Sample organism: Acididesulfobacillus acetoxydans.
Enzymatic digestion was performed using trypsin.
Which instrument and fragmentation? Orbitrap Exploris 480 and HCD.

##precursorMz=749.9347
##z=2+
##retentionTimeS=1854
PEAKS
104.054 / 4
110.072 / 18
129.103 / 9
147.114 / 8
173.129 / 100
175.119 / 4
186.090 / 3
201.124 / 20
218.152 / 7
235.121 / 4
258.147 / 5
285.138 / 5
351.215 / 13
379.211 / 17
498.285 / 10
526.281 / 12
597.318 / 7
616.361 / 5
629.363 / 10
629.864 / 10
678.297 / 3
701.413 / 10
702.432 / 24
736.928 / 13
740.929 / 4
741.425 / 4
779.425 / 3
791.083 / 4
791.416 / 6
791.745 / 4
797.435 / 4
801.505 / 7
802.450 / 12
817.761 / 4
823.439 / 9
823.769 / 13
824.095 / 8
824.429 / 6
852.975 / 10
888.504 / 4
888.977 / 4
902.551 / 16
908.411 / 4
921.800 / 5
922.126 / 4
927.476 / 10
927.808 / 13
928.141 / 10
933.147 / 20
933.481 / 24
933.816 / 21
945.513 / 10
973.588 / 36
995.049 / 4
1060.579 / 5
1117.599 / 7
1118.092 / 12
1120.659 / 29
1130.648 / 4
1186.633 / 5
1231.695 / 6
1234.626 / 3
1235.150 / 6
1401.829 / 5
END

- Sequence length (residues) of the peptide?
  14 residues long.

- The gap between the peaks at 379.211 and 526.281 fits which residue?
  That is a gap of 147.070, so it matches phenylalanine (F) (residue mass 147.068).

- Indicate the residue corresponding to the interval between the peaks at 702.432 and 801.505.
  Delta = 99.073; match: valine (V) (residue mass 99.068).

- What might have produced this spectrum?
    LGAHFATVPFAVLR (99%)

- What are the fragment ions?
  y1 (175.119), y6 (702.432), y7 (801.505), y8 (902.551), y9 (973.588), y10 (1120.659), y11++ (629.363), b4 (379.211), b5 (526.281), b6 (597.318), b8 (797.435), b8-H2O (779.425), a4 (351.215), a5 (498.285), parent-H2O++ (740.929), parent-NH3++ (741.425), H immonium (110.072), y11++ iso1 (629.864)

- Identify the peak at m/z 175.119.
  The identity of the m/z 175.119 peak is y1: the last residue (R), charge 1+.